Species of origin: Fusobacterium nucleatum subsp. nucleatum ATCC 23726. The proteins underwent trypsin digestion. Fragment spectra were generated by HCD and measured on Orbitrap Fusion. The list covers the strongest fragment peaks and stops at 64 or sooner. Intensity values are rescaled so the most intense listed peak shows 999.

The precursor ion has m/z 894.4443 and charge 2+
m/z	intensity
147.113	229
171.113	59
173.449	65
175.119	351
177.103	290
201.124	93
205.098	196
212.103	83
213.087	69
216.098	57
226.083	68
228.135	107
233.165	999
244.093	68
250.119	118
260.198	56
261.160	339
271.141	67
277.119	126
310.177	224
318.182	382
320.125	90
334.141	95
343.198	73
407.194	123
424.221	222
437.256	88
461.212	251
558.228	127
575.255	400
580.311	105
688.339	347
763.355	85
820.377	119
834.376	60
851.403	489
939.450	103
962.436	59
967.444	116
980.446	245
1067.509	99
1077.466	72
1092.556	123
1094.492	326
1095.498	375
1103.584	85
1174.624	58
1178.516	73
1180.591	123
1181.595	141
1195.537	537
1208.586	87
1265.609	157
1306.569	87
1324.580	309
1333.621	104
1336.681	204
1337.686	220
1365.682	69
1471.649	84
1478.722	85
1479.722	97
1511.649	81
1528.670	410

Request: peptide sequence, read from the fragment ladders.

Precursor neutral mass is 1786.874 Da (m/z 894.4443, charge state 2+).

y series, read from the C-terminus, beginning at water plus a proton (19.018):
y1 147.113: +128.095 = K
y2 310.177: +163.064 = Y
y3 424.221: +114.044 = N
y 580.311: +156.090 = a gap consistent with R, or G + V
From: last y ion; to: whole peptide (MH+); difference: 1207.57 = an open gap

Beginning at a proton (1.007), read the b ions from the N-terminus:
b 763.355: +762.348 = an open gap
b 820.377: +57.022 = G
b 967.444: +147.067 = F
b 1095.498: +128.054 = Q
b 1208.586: +113.088 = L/I
b 1265.609: +57.023 = G
b 1478.722: +213.113 = a gap consistent with G + R, or N + V
Taking water and the last b ion from MH+ leaves 291.15 = a gap consistent with K + Y

b 1265.609 plus y 424.221 differs from the neutral mass plus two protons by 99.06 = V

So far the sequence reads [762.348 Da]GFQLGVNYK, with masses in place of the unread parts. Leu and Ile weigh the same, so both are written L.

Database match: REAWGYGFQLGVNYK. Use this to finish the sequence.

762.348 Da is REAWGY, whose residues add up to 762.345.
Whole peptide: calculated 1786.879 Da, measured 1786.874.

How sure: 99%
Peaks accounted for: [(147.113, "y1"), (310.177, "y2"), (407.194, "y3-NH3"), (424.221, "y3"), (580.311, "y5"), (763.355, "b6"), (820.377, "b7"), (939.450, "a8"), (967.444, "b8"), (1067.509, "a9"), (1095.498, "b9"), (1180.591, "a10"), (1181.595, "a10 13C"), (1208.586, "b10"), (1265.609, "b11"), (1478.722, "b13"), (1479.722, "b13 13C")]
Probable co-eluting peptide: FIGFETNEYLNGNDR, charge 2, m/z 894.91; its peaks: y1 175.119, b2 261.160, b3 318.182, y4 461.212, y5 575.255, y6 688.339, y7 851.403, y8 980.446, y9 1094.492, y10 1195.537, y11 1324.580, y12 1471.649, y13 1528.670